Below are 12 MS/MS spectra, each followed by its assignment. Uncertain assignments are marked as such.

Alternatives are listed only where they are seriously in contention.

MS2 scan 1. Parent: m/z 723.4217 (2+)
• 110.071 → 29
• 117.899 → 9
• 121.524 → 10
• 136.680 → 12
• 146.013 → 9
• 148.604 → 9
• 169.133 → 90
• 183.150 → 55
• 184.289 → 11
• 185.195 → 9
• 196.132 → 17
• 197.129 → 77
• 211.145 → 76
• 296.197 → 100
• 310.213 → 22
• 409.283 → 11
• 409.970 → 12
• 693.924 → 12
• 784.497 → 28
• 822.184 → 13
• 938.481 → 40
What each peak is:
| m/z | ion |
|---|---|
| 938.48 | y8 |
| 211.15 | b2 |
| 310.21 | b3 |
| 409.28 | b4 |
| 183.15 | a2 |
| 296.20 | int. PVV |
| 110.07 | Imm-H |
Proposed peptides:
#1 LPVVVPLHSLDEK (probable, 90%)
Calculated monoisotopic mass: 1444.8290 Da | Precursor mass error: -0.1 ppm | Intensity explained: 51% | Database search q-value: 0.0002

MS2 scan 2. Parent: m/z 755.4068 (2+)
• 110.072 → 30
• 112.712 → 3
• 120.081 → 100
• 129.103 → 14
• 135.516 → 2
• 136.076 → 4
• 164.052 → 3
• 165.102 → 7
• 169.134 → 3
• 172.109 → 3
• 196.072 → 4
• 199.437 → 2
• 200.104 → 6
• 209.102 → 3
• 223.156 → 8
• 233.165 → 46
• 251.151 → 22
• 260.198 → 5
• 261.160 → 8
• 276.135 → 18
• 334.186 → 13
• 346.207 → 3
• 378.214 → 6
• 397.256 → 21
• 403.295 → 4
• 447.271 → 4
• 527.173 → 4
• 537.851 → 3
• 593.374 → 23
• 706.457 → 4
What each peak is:
| m/z | ion |
|---|---|
| 260.20 | y2 |
| 397.26 | y3 |
| 593.37 | y5 |
| 706.46 | y6 |
| 261.16 | b2 |
| 129.10 | y1-H2O |
| 233.17 | a2 |
| 172.11 | int. QA-CO |
| 200.10 | int. QA |
| 223.16 | int. HL-CO |
| 251.15 | int. HL |
| 276.14 | int. FQ |
| 334.19 | int. PVH |
| 447.27 | int. LPVH |
| 110.07 | Imm-H |
| 120.08 | Imm-F |
Proposed peptides:
#1 LFQADNDLPVHLK (probable, 90%)
Calculated monoisotopic mass: 1508.7987 Da | Precursor mass error: +0.2 ppm | Intensity explained: 86% | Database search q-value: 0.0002

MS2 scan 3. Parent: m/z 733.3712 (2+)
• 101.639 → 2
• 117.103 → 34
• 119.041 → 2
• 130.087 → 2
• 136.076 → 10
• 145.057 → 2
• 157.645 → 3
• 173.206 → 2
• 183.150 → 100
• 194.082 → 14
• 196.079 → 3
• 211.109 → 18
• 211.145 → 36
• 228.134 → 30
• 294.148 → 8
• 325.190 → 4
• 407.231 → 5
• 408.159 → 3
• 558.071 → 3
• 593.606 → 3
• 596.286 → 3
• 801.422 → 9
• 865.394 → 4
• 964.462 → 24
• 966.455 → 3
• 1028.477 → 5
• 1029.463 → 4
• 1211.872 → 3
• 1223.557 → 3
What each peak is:
| m/z | ion |
|---|---|
| 294.15 | y2 |
| 407.23 | y3 |
| 865.39 | y8 |
| 1028.48 | y9 |
| 228.13 | b2 |
| 325.19 | b3 |
| 130.09 | y1-NH3 |
| 211.11 | b2-NH3 |
| 136.08 | Imm-Y |
Proposed peptides:
#1 VQPIYGGTNEIM[+15.9949]K (confident, 99%)
Calculated monoisotopic mass: 1464.7283 Da | Precursor mass error: -0.3 ppm | Intensity explained: 25% | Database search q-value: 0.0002

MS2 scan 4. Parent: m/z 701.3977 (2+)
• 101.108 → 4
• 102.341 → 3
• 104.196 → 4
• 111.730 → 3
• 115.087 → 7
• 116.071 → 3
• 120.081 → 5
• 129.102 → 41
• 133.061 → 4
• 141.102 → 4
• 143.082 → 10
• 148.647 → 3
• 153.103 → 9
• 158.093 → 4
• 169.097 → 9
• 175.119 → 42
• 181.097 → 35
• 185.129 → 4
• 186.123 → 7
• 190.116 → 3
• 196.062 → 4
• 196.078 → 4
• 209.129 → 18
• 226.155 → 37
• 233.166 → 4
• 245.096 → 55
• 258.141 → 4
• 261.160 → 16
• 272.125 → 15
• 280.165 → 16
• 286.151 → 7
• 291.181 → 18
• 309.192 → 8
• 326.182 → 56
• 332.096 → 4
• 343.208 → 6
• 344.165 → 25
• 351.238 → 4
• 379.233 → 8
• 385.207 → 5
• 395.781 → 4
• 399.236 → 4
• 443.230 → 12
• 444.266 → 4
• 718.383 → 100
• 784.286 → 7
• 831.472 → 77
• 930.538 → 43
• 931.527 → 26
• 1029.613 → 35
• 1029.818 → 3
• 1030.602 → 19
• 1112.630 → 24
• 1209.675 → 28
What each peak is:
| m/z | ion |
|---|---|
| 175.12 | y1 |
| 718.38 | y7 |
| 831.47 | y8 |
| 930.54 | y9 |
| 1029.61 | y10 |
| 226.16 | b2 |
| 158.09 | y1-NH3 |
| 286.15 | y2-NH3 |
| 399.24 | y3-NH3 |
| 209.13 | b2-NH3 |
| 309.19 | b3-CH4SO |
| 1209.68 | b12-H2O |
| 101.11 | a1 |
| 185.13 | int. AL |
| 245.10 | int. PM[+15.9949] |
| 344.17 | int. PM[+15.9949]V |
| 443.23 | int. PM[+15.9949]VV |
Proposed peptides:
#1 KPM[+15.9949]VVLGSSALQR (confident, 99%)
Calculated monoisotopic mass: 1400.7810 Da | Precursor mass error: -0.1 ppm | Intensity explained: 56% | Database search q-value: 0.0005

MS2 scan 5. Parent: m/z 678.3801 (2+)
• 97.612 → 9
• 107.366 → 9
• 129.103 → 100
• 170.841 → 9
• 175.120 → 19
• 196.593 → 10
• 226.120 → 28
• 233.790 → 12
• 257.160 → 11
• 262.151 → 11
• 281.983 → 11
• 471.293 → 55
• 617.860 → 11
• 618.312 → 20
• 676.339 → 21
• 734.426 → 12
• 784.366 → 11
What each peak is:
| m/z | ion |
|---|---|
| 175.12 | y1 |
| 257.16 | b3 |
| 471.29 | b5 |
Proposed peptides:
#1 KGATLEPEELLR (probable, 90%)
Calculated monoisotopic mass: 1354.7456 Da | Precursor mass error: +0.0 ppm | Intensity explained: 24% | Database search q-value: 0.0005

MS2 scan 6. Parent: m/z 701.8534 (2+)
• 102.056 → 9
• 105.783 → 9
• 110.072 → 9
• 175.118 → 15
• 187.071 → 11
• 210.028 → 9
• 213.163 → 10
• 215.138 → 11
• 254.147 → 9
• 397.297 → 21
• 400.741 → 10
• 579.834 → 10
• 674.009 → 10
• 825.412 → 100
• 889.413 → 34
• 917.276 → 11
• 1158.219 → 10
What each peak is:
| m/z | ion |
|---|---|
| 175.12 | y1 |
| 215.14 | b2 |
| 889.41 | b8 |
| 102.06 | Imm-E |
Proposed peptides:
#1 TLVEM[+15.9949]DPSKPGGR (probable, 90%)
Calculated monoisotopic mass: 1401.6922 Da | Precursor mass error: +0.0 ppm | Intensity explained: 23% | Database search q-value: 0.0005

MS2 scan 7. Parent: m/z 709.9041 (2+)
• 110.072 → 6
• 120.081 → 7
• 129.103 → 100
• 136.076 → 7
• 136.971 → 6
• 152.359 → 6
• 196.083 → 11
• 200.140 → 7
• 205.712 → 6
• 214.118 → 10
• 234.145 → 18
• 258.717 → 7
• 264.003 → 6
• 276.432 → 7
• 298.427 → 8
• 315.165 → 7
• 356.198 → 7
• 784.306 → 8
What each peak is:
| m/z | ion |
|---|---|
| 234.15 | y2 |
| 200.14 | b2 |
| 129.10 | y1-H2O |
| 120.08 | Imm-F |
Proposed peptides:
#1 KAFDLQQILQSK (possible, 60%)
#2 something else (possible, 40%)

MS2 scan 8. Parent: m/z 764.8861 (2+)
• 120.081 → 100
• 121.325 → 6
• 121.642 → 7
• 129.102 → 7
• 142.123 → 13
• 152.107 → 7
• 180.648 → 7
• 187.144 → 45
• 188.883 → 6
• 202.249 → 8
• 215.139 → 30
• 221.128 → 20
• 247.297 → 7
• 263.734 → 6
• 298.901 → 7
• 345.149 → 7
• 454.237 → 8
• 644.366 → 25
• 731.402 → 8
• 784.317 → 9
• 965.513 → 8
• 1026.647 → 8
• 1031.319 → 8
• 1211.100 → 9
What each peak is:
| m/z | ion |
|---|---|
| 644.37 | y6 |
| 731.40 | y7 |
| 965.51 | y9 |
| 215.14 | b2 |
| 129.10 | y1-H2O |
| 187.14 | a2 |
| 120.08 | Imm-F |
Proposed peptides:
#1 LTFDSSFSPNTGKK (probable, 90%)
Calculated monoisotopic mass: 1527.7569 Da | Precursor mass error: +0.5 ppm | Intensity explained: 61% | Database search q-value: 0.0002

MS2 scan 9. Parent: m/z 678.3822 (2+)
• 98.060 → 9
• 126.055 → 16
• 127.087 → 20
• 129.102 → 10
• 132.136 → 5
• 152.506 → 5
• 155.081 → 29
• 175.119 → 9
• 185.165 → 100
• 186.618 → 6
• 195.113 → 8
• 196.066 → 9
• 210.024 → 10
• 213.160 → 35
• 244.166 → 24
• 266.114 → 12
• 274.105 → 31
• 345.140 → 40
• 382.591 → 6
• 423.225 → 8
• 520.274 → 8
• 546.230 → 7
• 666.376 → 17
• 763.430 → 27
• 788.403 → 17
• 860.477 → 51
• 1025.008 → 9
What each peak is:
| m/z | ion |
|---|---|
| 244.17 | y2 |
| 666.38 | y6 |
| 763.43 | y7 |
| 860.48 | y8 |
| 213.16 | b2 |
| 129.10 | y1-H2O |
| 185.17 | a2 |
| 127.09 | int. GP-CO |
| 155.08 | int. GP |
| 195.11 | int. PP |
| 520.27 | int. PPPEV |
Proposed peptides:
#1 LVEGPPPPPEVPK (probable, 90%)
Calculated monoisotopic mass: 1354.7497 Da | Precursor mass error: +0.1 ppm | Intensity explained: 63% | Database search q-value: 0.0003

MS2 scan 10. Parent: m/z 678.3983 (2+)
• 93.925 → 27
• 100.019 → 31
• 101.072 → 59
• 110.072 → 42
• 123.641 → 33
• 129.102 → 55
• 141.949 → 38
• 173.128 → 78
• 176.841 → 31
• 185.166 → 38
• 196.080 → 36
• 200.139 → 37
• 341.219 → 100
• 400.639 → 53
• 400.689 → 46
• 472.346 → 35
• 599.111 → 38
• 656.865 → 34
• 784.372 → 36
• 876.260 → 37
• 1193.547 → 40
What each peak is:
| m/z | ion |
|---|---|
| 341.22 | y3 |
| 200.14 | b2 |
| 129.10 | y1-H2O |
| 101.07 | Imm-Q |
Proposed peptides:
#1 KAQSLISLSSPPK (possible, 60%)
#2 something else (possible, 40%)

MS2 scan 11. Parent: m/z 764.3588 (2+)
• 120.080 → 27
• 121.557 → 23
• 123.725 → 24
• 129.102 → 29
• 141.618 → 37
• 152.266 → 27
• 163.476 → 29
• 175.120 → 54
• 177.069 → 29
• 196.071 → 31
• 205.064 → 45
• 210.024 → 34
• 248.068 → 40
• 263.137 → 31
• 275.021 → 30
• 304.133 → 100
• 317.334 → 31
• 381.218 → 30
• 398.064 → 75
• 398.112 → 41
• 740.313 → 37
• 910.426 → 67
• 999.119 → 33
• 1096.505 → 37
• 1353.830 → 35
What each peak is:
| m/z | ion |
|---|---|
| 175.12 | y1 |
| 740.31 | y6 |
| 910.43 | y8 |
| 1096.51 | y10 |
| 205.06 | b2 |
| 304.13 | b3 |
| 177.07 | a2 |
Proposed peptides:
#1 M[+15.9949]GVQSVAVYSEADR (probable, 90%)
Calculated monoisotopic mass: 1526.7035 Da | Precursor mass error: -0.3 ppm | Intensity explained: 38% | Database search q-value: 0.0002

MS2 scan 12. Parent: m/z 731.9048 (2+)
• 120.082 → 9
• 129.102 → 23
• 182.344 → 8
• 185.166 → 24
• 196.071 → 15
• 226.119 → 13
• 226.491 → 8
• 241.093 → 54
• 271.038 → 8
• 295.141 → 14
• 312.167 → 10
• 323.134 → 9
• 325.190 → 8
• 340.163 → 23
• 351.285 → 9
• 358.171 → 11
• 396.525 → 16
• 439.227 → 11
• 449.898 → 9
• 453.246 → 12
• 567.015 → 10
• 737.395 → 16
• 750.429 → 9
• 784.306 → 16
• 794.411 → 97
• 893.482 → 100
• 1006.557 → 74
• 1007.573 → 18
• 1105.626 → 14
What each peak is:
| m/z | ion |
|---|---|
| 737.40 | y7 |
| 794.41 | y8 |
| 893.48 | y9 |
| 1006.56 | y10 |
| 1105.63 | y11 |
| 358.17 | b5 |
| 241.09 | b4-H2O |
| 340.16 | b5-H2O |
| 439.23 | b6-H2O |
| 120.08 | Imm-F |
Proposed peptides:
#1 GGGSVVIVGSVAGFTR (probable, 90%)
Calculated monoisotopic mass: 1461.7940 Da | Precursor mass error: +0.7 ppm | Intensity explained: 63% | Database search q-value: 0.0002

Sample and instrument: Source organism: Mus musculus. Protease for the digest: trypsin. Data acquired on Q Exactive. Multiply charged fragments may be listed at their singly charged m/z, since the data were charge-deconvoluted.